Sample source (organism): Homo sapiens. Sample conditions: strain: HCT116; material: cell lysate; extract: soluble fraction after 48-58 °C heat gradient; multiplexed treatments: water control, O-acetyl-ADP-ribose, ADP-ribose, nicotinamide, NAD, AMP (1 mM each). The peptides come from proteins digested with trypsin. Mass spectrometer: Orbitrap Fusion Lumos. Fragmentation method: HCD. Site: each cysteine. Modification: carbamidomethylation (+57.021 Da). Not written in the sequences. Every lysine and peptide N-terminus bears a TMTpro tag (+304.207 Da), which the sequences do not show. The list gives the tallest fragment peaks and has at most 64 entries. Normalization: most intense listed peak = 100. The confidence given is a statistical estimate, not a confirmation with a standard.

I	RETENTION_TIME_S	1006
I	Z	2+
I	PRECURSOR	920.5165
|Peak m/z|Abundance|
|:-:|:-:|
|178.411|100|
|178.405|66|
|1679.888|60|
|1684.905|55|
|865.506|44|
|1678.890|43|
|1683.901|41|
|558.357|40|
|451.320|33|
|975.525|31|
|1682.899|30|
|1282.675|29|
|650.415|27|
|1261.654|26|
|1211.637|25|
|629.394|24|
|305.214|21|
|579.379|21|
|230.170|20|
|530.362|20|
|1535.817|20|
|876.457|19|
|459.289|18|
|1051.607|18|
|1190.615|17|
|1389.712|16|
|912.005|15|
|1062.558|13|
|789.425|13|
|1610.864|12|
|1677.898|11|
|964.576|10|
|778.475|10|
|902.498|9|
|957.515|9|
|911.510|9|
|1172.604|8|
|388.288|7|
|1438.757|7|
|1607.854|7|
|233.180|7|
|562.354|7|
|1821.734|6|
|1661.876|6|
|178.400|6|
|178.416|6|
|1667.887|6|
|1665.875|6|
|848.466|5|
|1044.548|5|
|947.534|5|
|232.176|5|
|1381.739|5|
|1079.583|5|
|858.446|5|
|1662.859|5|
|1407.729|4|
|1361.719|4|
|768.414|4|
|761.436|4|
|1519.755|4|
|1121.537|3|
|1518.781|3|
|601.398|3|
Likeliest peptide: PGVACSVSQAQK (99%)
Modifications: only the fixed ones
Chemical formula: C66[13C]14H136N18[15N]4O24S
Calculated monoisotopic mass: 1839.0170 Da
Share of listed intensity explained: 50%
Taxon: Homo sapiens
Order not shown by the fragments: none
Ions assigned: y5 (865.51) | b3 (558.36) | y1 (451.32) | b7 (975.53) | y9 (1282.68) | y3 (650.42) | b10 (1261.65) | y8 (1211.64) | b4 (629.39) | cleaved tag (305.21) | y2 (579.38) | a3 (530.36) | b6 (876.46) | b2 (459.29) | y7 (1051.61) | b9 (1190.62) | b11 (1389.71) | precursor-NH3++ (912.01) | b8 (1062.56) | b5 (789.43) | y6 (964.58) | y4 (778.48) | b7-H2O (957.52) | precursor-H2O++ (911.51) | b9-H2O (1172.60) | y11 (1438.76) | y2-NH3 (562.35) | a6 (848.47) | b8-H2O (1044.55) | a7 (947.53) | y10 (1381.74) | b6-H2O (858.45) | a11 (1361.72) | a4 (601.40)